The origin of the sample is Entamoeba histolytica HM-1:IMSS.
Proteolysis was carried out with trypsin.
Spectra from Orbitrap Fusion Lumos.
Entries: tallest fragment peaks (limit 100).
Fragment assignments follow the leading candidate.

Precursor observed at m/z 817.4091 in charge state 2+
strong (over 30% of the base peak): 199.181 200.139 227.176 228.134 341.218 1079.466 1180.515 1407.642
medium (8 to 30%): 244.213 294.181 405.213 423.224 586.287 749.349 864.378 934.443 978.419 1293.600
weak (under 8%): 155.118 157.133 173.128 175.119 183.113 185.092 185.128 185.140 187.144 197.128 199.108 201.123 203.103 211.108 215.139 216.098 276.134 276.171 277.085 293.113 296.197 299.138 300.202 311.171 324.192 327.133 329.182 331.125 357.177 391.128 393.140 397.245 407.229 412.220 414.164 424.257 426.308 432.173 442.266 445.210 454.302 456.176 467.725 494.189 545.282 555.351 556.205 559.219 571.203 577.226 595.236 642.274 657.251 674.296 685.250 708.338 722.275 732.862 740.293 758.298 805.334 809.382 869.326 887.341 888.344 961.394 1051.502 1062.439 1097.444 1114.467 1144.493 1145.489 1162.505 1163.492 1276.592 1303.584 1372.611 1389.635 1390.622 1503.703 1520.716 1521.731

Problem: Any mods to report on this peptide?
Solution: No modifications to list.

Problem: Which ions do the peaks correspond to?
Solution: 294.18 y2, 423.22 y3, 586.29 y4, 749.35 y5, 864.38 y6, 978.42 y7, 1079.47 y8, 1180.52 y9, 1293.60 y10, 1407.64 y11, 1520.72 y12, 227.18 b2, 341.22 b3, 454.30 b4, 555.35 b5, 276.17 y2-H2O, 405.21 y3-H2O, 961.39 y7-NH3, 1062.44 y8-NH3, 1162.51 y9-H2O, 1163.49 y9-NH3, 1389.64 y11-H2O, 1390.62 y11-NH3, 1503.70 y12-NH3, 324.19 b3-NH3, 199.18 a2, 426.31 a4, 185.09 int TT-H2O, 187.14 int LT-CO, 197.13 int LT-H2O, 200.14 int IN-CO, 203.10 int TT, 215.14 int LT, 216.10 int TN, 228.13 int IN, 293.11 int YE, 299.14 int YY-CO, 311.17 int NLT-H2O, 327.13 int YY, 329.18 int NLT, 331.13 int TND, 393.14 int NDY, 432.17 int TTND, 442.27 int INLT, 456.18 int YYE, 494.19 int TNDY, 556.21 int NDYY, 571.20 int DYYE, 1521.73 y12 iso1

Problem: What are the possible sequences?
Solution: IINLTTNDYYEFK
Estimated probability: 0.99

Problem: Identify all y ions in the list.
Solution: y2, y3, y4, y5, y6, y7, y8, y9, y10, y11 and y12.

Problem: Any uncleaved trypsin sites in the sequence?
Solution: None.

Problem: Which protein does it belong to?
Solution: Cleavage and polyadenylation specificity factor subunit, putative (EHI_106110, C4M386), residues 804 to 816.